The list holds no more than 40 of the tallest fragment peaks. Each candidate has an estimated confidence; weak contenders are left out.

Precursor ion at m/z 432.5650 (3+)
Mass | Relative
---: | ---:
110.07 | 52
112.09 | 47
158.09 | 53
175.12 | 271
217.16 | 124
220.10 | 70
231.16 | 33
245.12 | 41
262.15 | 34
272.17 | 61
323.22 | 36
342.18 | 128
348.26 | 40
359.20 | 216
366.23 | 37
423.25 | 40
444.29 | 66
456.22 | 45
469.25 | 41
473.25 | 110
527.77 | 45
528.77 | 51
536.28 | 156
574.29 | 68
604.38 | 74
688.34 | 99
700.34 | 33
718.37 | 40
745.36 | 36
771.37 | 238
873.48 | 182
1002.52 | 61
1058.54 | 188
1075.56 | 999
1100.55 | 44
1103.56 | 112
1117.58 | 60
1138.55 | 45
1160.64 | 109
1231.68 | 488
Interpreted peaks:
mz,ion
175.12,y1
262.15,y2
359.20,y3
473.25,y4
574.29,y5
688.34,y6
231.16,b1++
469.25,b5++
158.09,y1-NH3
245.12,y2-NH3
342.18,y3-NH3
456.22,y4-NH3
771.37,y7-CH4SO
873.48,b5-CH4SO
1103.56,b7-H2O
112.09,immonium R-NH3
Best hit: (tmtpro)-RM(ox)NTNPSR 0.99
Elemental formula: C45[13C]7H91N17[15N]2O17S; Calculated monoisotopic mass: 1294.6737 Da; Mass error: -0.4 ppm; Bond coverage: 7 of 7; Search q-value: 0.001; Neutral mass: 1294.673 Da; Order not shown by the fragments: none

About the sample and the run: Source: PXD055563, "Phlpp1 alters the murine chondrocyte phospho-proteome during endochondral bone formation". The material is from Mus musculus. Cell lysis in SDS/TEAB, S-trap trypsin digestion, TMTpro labelling, basic pH fractionation into 12 concatenated fractions; part analysed as total proteome, rest Fe-NTA phosphopeptide enriched; nanoLC C18 120 min gradient, Orbitrap Eclipse DDA. Cleaved with trypsin.